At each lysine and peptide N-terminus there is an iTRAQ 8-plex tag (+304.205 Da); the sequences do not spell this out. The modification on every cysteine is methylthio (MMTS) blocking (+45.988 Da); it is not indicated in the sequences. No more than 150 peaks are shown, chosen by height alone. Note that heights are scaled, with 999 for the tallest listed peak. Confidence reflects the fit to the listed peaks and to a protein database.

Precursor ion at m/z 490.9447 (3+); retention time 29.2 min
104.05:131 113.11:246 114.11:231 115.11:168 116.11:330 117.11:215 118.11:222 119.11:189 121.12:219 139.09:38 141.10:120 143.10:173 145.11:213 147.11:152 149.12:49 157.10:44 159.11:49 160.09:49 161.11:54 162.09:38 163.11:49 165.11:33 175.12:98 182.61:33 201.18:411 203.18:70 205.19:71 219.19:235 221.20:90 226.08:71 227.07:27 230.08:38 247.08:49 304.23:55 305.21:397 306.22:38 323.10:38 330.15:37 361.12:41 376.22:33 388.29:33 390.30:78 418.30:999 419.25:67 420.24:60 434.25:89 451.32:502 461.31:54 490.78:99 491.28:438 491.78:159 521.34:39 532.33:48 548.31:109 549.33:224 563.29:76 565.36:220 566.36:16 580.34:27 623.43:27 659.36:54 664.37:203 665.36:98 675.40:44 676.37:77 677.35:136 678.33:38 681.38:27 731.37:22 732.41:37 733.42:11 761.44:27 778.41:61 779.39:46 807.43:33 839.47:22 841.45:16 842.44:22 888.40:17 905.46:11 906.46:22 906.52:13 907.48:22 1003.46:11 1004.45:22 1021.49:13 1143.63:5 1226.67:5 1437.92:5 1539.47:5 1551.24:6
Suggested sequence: LMDNQNK [near certain, 98%]
PTMs: only the fixed ones; Molecular formula: C48[13C]14H107N17[15N]2O19S; Calculated monoisotopic mass: 1469.8122 Da; Mass error: +0.1 ppm; Backbone bonds with an ion: 6 of 6; From protein: Cadherin-1 (CDH1, P12830); Location: 669-675; Observed mass: 1469.812 Da; Order not shown by the fragments: none
Assigned peaks: 104.05 = imm(M); 113.11 = reporter; 114.11 = reporter; 115.11 = reporter; 116.11 = reporter; 117.11 = reporter; 118.11 = reporter; 119.11 = reporter; 121.12 = reporter; 305.21 = tag ion; 390.30 = a(1); 418.30 = b(1); 451.32 = y(1); 521.34 = a(2); 549.33 = b(2); 565.36 = y(2); 664.37 = b(3); 778.41 = b(4); 905.46 = y(5)-NH3; 906.46 = b(5); 1003.46 = b(6)-NH3

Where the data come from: Taxonomy: Homo sapiens. Sample details: strain: Calu-3; material: cells. The digestion used trypsin. MS/MS acquired on TripleTOF 5600.